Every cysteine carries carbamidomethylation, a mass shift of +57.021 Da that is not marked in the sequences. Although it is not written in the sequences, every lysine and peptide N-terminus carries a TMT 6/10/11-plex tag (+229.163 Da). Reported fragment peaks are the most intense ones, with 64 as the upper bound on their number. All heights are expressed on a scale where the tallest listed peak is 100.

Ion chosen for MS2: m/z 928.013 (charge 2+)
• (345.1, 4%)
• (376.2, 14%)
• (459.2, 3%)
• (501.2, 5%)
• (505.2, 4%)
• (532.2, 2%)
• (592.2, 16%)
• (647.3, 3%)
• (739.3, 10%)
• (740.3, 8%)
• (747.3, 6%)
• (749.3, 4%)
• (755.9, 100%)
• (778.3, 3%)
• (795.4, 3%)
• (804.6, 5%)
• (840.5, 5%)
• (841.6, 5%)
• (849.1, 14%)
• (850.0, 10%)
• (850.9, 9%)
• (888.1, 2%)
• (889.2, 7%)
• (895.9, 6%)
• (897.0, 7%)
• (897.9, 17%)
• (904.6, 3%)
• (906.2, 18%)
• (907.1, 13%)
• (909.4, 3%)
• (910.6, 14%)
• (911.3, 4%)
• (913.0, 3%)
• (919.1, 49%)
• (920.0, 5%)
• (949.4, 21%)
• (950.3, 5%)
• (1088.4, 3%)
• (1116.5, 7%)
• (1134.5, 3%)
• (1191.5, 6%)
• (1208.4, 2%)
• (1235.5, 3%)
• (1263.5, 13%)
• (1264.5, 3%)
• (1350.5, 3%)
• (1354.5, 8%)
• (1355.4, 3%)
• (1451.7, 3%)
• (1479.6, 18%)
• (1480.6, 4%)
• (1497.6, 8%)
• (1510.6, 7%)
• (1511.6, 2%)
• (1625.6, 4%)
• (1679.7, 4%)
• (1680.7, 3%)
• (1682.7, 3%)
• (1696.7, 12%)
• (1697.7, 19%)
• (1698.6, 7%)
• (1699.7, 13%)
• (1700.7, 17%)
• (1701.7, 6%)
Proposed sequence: DRYGGQPLFSEK (prob. 99%)
Monoisotopic mass: 1854.0041 Da | Matched intensity: 59% | Backbone bonds with an ion: 10 of 11 | Neutral mass: 1854.011 Da | Stretches of unproven order: P7-L8
Peak identities: 345.1 -> b1, 376.2 -> y1, 501.2 -> b2, 505.2 -> y2, 592.2 -> y3, 647.3 -> b3-NH3, 739.3 -> y4, 755.9 -> y11^2, 778.3 -> b5, 889.2 -> b6-NH3, 906.2 -> b6, 907.1 -> b6+i, 919.1 -> p-H2O^2, 949.4 -> y6, 950.3 -> y6+i, 1088.4 -> a8, 1134.5 -> y8, 1191.5 -> y9, 1235.5 -> a9, 1263.5 -> b9, 1264.5 -> b9+i, 1350.5 -> b10, 1354.5 -> y10, 1355.4 -> y10+i, 1451.7 -> a11, 1479.6 -> b11, 1480.6 -> b11+i, 1510.6 -> y11, 1511.6 -> y11+i

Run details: The sample was sourced from Homo sapiens. Sample details: material: cultured cells (cell lysate); medium: RPMI with 10% FBS. Enzymatic digestion was performed using trypsin. MS instrument: Orbitrap Fusion Lumos | fragmentation: CID. The fragment scans are low resolution (about ±0.5 m/z).